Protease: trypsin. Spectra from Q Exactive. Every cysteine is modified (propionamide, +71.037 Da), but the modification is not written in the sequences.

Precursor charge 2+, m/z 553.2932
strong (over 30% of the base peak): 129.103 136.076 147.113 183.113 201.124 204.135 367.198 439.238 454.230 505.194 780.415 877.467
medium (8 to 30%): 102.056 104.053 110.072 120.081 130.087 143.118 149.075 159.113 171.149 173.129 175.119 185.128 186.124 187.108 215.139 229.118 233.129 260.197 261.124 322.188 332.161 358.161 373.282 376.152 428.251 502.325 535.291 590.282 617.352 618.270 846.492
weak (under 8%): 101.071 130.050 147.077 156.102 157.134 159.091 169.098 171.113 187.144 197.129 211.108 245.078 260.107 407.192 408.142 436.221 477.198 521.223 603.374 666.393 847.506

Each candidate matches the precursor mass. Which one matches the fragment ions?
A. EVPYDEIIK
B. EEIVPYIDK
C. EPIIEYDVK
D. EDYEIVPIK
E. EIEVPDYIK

Answer: A
Matched b and y fragment ions: 9 for A, 2 for B, 1 for C, 4 for D and 2 for E.

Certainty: 0.99
Peak labels: 102.056 a1+, 129.103 y1-H2O+, 130.087 y1-NH3+, 136.076 immonium Y, 147.113 y1+, 201.124 a2+, 211.108 b2-H2O+, 229.118 b2+, 260.197 y2+, 358.161 int DEI, 373.282 y3+, 376.152 int PYD, 408.142 int YDE, 439.238 y7++, 502.325 y4+, 505.194 int PYDE, 521.223 int YDEI, 617.352 y5+, 780.415 y6+, 877.467 y7+